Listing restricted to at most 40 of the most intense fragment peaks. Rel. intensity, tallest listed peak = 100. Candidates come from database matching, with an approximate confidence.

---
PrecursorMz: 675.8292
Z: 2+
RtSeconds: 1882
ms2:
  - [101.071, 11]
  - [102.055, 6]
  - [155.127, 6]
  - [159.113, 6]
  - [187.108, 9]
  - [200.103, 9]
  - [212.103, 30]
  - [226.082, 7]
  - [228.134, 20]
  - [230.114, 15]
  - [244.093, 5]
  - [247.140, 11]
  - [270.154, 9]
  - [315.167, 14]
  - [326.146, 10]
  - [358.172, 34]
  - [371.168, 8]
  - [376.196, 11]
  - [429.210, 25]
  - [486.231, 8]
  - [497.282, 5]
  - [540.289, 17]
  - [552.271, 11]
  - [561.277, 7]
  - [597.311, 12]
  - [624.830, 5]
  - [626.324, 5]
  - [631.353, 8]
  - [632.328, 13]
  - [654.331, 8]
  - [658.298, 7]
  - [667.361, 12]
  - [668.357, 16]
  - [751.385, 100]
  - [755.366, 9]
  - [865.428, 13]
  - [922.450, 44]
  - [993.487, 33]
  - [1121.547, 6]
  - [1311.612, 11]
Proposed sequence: [Carbamyl]-SVQAGNPGGPGPGGR
Match confidence: 99%
Other possibilities: none
Modified residues: carbamylation on the N-terminus
Theoretical neutral mass: 1349.6436 Da
Mass error: +0.2 ppm
Share of listed intensity explained: 70%
Bonds covered: 8 of 14
Protein's organism: Homo sapiens
Observed mass: 1349.644 Da
Marked peaks: y6 at 540.289, y7 at 597.311, y8 at 654.331, y9 at 751.385, y9 2+ at 376.196, y10 at 865.428, y11 at 922.450, y12 at 993.487, y13 at 1121.547, y13 2+ at 561.277, b2 at 230.114, b3 at 358.172, b4 at 429.210, b5 at 486.231, b2-H2O at 212.103, int. QA at 200.103, int. VQ at 228.134, int. GNPG at 326.146, int. QAGN at 371.168, imm. Q at 101.071

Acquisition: Sample from Homo sapiens. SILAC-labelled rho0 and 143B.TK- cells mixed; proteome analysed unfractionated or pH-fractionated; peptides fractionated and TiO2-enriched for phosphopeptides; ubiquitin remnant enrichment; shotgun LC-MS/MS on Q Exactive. Sample conditions: material: cells; strain: 143B.TK- and its rho0 derivative (mixed); method: SILAC labelling, Q Exactive; silac mix: rho0 cells versus parental 143B.TK- cells. The digesting enzyme was trypsin. These are HCD spectra.